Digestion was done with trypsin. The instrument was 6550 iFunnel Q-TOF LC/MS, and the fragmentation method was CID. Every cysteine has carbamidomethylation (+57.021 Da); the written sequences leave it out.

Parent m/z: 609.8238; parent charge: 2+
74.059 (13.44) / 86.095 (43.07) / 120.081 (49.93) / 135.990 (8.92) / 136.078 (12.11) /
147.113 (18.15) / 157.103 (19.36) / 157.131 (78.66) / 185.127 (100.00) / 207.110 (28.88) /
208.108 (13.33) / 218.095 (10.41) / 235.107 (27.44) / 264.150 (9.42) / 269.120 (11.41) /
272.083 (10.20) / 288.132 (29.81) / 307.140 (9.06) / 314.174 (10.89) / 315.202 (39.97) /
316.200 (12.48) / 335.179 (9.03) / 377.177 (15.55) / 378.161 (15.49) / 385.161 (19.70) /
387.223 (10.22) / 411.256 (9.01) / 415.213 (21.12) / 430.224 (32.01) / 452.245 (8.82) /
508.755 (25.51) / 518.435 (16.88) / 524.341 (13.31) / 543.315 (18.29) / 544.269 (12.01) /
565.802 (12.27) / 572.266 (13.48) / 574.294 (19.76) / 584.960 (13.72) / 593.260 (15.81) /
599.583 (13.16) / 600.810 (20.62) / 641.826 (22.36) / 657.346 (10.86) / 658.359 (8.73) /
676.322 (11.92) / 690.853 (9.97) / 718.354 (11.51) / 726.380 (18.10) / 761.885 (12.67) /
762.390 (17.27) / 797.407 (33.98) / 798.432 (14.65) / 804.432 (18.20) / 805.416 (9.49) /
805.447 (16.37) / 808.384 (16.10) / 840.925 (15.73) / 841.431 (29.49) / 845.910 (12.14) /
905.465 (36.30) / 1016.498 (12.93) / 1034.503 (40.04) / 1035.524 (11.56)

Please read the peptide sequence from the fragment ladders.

For precursor m/z 609.8238 and charge 2+: neutral mass 1217.633 Da.

y series, C-terminal end first, starting from the mass of water plus a proton (19.018):
y1 147.113: +128.095 = K
y3 315.202: +168.089 = a gap that could be A + P
y4 430.224: +115.022 = D
y5 543.315: +113.091 = L/I
y6 657.346: +114.031 = N
y7 804.432: +147.086 = F
y8 905.465: +101.033 = T
y9 1034.503: +129.038 = E
The gap from the last y ion to the whole peptide (MH+) is 184.14, which corresponds to a gap that could be A + L/I

In the b series, reading runs from the N-terminus and begins at a proton (1.007):
b2 185.127: +184.120 = a gap that could be A + L/I
b3 314.174: +129.047 = E
b4 415.213: +101.039 = T
b6 676.322: +261.109 = a gap that could be F + N

So far the sequence reads <184.120>ETFNLD<168.089>K, with masses in place of the unread parts. Any L could be I.

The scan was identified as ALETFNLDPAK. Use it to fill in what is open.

- AL: calculated 184.121, observed 184.120
- PA: calculated 168.090, observed 168.089
The whole peptide comes to 1217.629 Da, against 1217.633 measured.

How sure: 0.99
Peak identities:
* 74.059 = imm(T)
* 86.095 = imm(L/I)
* 120.081 = imm(F)
* 147.113 = y1+
* 157.131 = a2+
* 185.127 = b2+
* 314.174 = b3+
* 315.202 = y3+
* 378.161 = internal ETF
* 387.223 = a4+
* 415.213 = b4+
* 430.224 = y4+
* 508.755 = y9-H2O++
* 543.315 = y5+
* 544.269 = b5-H2O+
* 574.294 = y10++
* 600.810 = precursor-H2O++
* 657.346 = y6+
* 676.322 = b6+
* 804.432 = y7+
* 905.465 = y8+
* 1016.498 = y9-H2O+
* 1034.503 = y9+